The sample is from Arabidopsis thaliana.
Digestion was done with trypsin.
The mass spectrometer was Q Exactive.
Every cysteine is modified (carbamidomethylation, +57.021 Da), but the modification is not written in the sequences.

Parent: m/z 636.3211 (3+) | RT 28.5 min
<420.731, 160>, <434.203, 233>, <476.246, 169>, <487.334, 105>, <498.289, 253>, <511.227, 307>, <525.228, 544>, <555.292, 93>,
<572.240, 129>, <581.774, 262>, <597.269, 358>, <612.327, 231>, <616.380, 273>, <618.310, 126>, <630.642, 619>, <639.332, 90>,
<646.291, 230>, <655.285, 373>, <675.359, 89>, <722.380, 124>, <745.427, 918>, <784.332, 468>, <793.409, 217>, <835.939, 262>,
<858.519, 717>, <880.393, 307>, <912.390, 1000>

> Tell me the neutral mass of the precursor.
Take the m/z, subtract 1.00728, multiply what remains by 3, and you get 1905.941 Da.

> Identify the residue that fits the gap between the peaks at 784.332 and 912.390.
For a gap of 128.058, the match is glutamine (Q), with residue mass 128.059.

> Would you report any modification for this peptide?
No reportable modification.

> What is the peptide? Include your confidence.
YRYGDEQHLEEALKR - almost certain

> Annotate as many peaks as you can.
m/z 912.390: b7
m/z 745.427: y6
m/z 858.519: y7
m/z 630.642: precursor-NH3^3+
m/z 525.228: b8^2+
m/z 784.332: b6
m/z 655.285: b5
m/z 616.380: y5
m/z 581.774: b9^2+
m/z 498.289: y8^2+
m/z 646.291: b10^2+
m/z 487.334: y4
m/z 675.359: y11-H2O^2+

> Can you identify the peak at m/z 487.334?
Assignment for m/z 487.334: y4, i.e. the last 4 residues (ALKR), charge 1+.

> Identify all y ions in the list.
y4, y5, y6, y7 and y8.

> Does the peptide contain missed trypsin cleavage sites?
Total missed: 2 (after R2 and K14).